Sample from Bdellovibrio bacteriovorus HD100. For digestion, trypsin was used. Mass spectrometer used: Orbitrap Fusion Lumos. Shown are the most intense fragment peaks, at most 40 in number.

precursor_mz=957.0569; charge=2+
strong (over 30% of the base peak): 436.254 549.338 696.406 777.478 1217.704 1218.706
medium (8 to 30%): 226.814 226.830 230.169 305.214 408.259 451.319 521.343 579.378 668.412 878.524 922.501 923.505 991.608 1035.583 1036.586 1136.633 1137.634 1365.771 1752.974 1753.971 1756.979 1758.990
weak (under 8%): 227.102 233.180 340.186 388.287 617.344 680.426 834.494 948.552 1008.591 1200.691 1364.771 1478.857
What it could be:
  [TMTpro]-MLFPEITPTQK[TMTpro]: 99%
Mods: a TMTpro tag on the N-terminus and a TMTpro tag on K11
Elemental formula: C76[13C]14H147N15[15N]4O23S
Calculated monoisotopic mass: 1912.0989 Da
Matched intensity: 69%
Protein's organism: Bdellovibrio bacteriovorus
Measured neutral mass: 1912.099 Da
Identified fragments: 227.102 PE internal | 305.214 tag ion | 340.186 PEI internal | 408.259 a1 | 436.254 b1 | 451.319 y1 | 521.343 a2 | 549.338 b2 | 579.378 y2 | 668.412 a3 | 680.426 y3 | 696.406 b3 | 777.478 y4 | 878.524 y5 | 922.501 b5 | 923.505 b5 iso1 | 991.608 y6 | 1035.583 b6 | 1136.633 b7 | 1217.704 y8 | 1364.771 y9